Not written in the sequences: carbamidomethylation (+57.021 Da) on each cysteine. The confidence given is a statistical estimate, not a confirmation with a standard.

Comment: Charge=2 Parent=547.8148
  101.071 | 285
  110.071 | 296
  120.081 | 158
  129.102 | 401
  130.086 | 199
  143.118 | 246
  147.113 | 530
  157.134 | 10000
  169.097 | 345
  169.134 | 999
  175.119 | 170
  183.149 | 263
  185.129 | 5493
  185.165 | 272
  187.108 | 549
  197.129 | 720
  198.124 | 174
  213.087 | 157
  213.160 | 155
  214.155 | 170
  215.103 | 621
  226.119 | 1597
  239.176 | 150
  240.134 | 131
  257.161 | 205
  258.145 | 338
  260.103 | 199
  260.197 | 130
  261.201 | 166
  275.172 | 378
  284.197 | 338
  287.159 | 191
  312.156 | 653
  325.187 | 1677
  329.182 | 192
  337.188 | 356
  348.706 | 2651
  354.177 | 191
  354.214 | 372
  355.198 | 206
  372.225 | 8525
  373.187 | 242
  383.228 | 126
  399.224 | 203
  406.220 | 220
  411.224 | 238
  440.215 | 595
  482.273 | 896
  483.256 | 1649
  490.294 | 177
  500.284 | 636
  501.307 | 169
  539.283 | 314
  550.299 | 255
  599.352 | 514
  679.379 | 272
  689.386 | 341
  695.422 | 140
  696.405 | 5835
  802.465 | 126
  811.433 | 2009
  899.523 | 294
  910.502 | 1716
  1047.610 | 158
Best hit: AIVDPVQPQK
Confidence in the match: 0.99
Mods: none
Molecular formula: C49H83N13O15
Matched intensity: 91%
Bond coverage: 8 of 9
Protein: Hydroxyacylglutathione hydrolase, mitochondrial (HAGH, Q16775)
Protein positions: 74-83
Observed mass: 1093.615 Da
Stretches of unproven order: A1-I2
Peak assignments:
* 101.071 = imm. Q
* 129.102 = y1-18
* 130.086 = y1-17
* 147.113 = y1
* 157.134 = a2
* 169.134 = internal-PV-28
* 185.129 = b2
* 185.165 = internal-IV-28
* 187.108 = internal-VD-28
* 197.129 = internal-PV
* 198.124 = internal-QP-28
* 213.087 = internal-DP
* 213.160 = internal-IV
* 215.103 = internal-VD
* 226.119 = internal-QP
* 257.161 = y2-18
* 258.145 = y2-17
* 275.172 = y2
* 284.197 = b3
* 312.156 = internal-VDP
* 325.187 = internal-PVQ
* 348.706 = y6^2
* 354.177 = internal-QPQ
* 354.214 = y3-18
* 355.198 = y3-17
* 372.225 = y3
* 399.224 = b4
* 406.220 = y7^2
* 411.224 = internal-VDPV
* 440.215 = internal-DPVQ
* 482.273 = y4-18
* 483.256 = y4-17
* 500.284 = y4
* 550.299 = internal-PVQPQ
* 599.352 = y5
* 679.379 = y6-17
* 696.405 = y6
* 811.433 = y7
* 910.502 = y8

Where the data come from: Sample species: Homo sapiens. Conditions of this sample: clinical group: histologically normal; time: adult; material: kidney; extract: basic reversed-phase peptide fractionation; method: basic reversed-phase fractionation, LTQ Orbitrap Velos; fraction: 14. Fragmentation was done with HCD.